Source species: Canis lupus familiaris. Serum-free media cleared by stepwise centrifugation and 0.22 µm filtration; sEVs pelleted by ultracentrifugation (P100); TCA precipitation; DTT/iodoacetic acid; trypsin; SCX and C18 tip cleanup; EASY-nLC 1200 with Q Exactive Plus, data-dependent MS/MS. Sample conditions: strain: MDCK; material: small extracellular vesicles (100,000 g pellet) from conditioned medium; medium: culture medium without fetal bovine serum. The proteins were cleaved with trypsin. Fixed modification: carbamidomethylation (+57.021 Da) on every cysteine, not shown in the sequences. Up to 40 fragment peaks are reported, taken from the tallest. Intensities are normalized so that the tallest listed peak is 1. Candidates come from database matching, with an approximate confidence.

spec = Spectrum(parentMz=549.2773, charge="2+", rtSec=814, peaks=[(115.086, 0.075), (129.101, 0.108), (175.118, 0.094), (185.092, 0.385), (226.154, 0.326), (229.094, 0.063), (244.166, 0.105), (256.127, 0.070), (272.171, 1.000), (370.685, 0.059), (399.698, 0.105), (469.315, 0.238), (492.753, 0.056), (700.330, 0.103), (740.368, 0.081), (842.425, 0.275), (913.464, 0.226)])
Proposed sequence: [+42.0106]-AAADEEPKPK - firm
Chemical formula: C47H76N12O18; Calculated monoisotopic mass: 1096.5401 Da; Error: -0.0 ppm; Intensity explained: 53%; Bonds covered: 5 of 9; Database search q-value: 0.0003; Protein: Adenosine kinase (ADK, A0A8C0REA4); Position in protein: 2-11; Precursor neutral mass: 1096.540 Da; Stretches of unproven order: D4-E6, P7-K8, P9-K10
Annotated peaks: 129.10 = y1-H2O; 185.09 = b2; 226.15 = y2-H2O; 244.17 = y2; 256.13 = b3; 469.32 = y4; 492.75 = y9^2; 842.43 = y7; 913.46 = y8